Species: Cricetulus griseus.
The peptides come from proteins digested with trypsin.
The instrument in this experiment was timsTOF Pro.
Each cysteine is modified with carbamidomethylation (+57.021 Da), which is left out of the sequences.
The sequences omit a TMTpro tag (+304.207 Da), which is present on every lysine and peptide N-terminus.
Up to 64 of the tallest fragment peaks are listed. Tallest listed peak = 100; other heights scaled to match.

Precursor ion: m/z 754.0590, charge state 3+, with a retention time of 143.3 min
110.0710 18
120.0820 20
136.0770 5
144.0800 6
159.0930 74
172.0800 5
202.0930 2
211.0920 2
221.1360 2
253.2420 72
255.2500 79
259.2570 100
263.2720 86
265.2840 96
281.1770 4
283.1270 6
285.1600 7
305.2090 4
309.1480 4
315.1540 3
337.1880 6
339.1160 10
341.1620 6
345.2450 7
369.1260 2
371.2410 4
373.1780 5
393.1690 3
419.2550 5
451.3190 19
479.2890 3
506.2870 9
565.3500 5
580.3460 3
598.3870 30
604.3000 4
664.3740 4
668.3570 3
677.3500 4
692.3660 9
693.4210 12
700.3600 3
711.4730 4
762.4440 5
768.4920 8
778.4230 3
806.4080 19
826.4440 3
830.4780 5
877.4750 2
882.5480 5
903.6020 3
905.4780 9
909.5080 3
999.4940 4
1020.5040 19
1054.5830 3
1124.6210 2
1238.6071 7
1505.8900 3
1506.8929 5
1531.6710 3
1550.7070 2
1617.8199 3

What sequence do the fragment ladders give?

A precursor at m/z 754.0590 with charge 3+ means a neutral mass of 2259.155 Da.

Take water plus a proton (19.018) as the start and read the y series from the C-terminus:
y1 451.3190: +432.3012 = K(+304.21)
y2 598.3870: +147.0680 = F
y3 711.4730: +113.0860 = L/I
y4 768.4920: +57.0190 = G
y? 1054.5830: +286.0910 = a gap that this step does not resolve
MH+ minus the last y ion: 1205.58 = a gap that this step does not resolve

b ladder, read from the N-terminal end, beginning with a proton (1.007):
b1 419.2550: +418.2477 = N with the terminal +304.21
b2 506.2870: +87.0320 = S
b3 692.3660: +186.0790 = W
b4 806.4080: +114.0420 = N
b5 905.4780: +99.0700 = V
b6 1020.5040: +115.0260 = D

From b 1020.5040, y 1054.5830 and the neutral mass: 186.08 = W

What the steps support is NSWNVDW<286.0910>GLFK; they leave the rest open. I and L are not distinguished.

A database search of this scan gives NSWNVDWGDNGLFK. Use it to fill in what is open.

Gap 286.0910 -> GDN (286.091)
Whole peptide: calculated 2259.157 Da, measured 2259.155.

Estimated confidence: near certain, 99%
Fragment assignments: 451.3190: y1, 598.3870: y2, 711.4730: y3, 768.4920: y4, 1054.5830: y7, 419.2550: b1, 506.2870: b2, 692.3660: b3, 806.4080: b4, 905.4780: b5, 1020.5040: b6, 664.3740: a3, 120.0820: immonium F, 159.0930: immonium W